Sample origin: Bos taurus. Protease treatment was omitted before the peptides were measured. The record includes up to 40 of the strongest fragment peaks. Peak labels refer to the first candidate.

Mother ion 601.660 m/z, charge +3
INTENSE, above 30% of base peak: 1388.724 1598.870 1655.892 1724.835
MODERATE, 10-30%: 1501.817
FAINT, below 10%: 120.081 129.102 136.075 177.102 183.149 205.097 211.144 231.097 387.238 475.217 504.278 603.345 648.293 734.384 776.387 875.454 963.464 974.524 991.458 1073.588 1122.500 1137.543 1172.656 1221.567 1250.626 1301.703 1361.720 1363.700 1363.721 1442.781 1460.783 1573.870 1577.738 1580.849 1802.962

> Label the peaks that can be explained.
* 120.081 = imm. F
* 177.102 = a2
* 183.149 = int PI-CO
* 205.097 = b2
* 211.144 = int PI
* 231.097 = y2-NH3
* 648.293 = y5
* 776.387 = y6
* 875.454 = y7
* 974.524 = y8
* 1073.588 = y9
* 1172.656 = y10
* 1301.703 = y11
* 1388.724 = y12
* 1501.817 = y13
* 1580.849 = y14-H2O
* 1598.870 = y14
* 1655.892 = y15
* 1802.962 = precursor

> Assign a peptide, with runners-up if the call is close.
FGPISEVVVVKDRETQ, firm